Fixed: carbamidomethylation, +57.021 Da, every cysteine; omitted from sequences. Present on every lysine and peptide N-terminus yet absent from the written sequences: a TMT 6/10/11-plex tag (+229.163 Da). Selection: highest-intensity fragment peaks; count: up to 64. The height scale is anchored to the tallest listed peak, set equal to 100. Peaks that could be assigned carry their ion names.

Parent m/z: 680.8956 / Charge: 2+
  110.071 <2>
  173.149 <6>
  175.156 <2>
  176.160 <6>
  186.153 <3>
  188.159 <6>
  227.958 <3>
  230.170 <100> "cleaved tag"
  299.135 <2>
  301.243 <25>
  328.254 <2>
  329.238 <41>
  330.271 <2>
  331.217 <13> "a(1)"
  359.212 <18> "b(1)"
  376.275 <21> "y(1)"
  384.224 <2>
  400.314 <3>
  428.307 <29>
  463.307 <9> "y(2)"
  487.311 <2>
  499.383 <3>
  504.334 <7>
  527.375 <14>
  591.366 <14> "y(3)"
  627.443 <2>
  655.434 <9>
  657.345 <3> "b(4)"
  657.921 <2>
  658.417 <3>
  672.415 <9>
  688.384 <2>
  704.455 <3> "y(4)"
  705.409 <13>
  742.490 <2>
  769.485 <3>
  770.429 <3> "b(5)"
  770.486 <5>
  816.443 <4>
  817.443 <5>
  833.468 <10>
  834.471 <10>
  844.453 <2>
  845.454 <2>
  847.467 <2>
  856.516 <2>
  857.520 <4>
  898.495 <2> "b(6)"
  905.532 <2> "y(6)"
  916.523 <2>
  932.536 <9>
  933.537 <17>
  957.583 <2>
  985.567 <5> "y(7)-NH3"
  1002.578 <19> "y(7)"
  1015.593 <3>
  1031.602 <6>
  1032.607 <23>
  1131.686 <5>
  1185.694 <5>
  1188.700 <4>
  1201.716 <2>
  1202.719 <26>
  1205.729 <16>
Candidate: EPSNLQSK
Certainty: almost certain
Modifications: only the fixed ones
Calculated monoisotopic mass: 1359.7764 Da
Share of listed intensity explained: 36%
Bond coverage: 6 of 7
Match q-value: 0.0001

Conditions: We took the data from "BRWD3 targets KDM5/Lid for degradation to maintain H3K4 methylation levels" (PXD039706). Taxon: Drosophila melanogaster. Conditions of this sample: material: embryos; time: 18-24 h after egg laying; extract: anti-HA immunoprecipitation; mixed conditions: BRWD3-HA IP and Oregon-R control IP, 3 replicates each. Proteins were proteolysed with trypsin. Tandem mass spectra were obtained on Orbitrap Fusion by means of HCD fragmentation.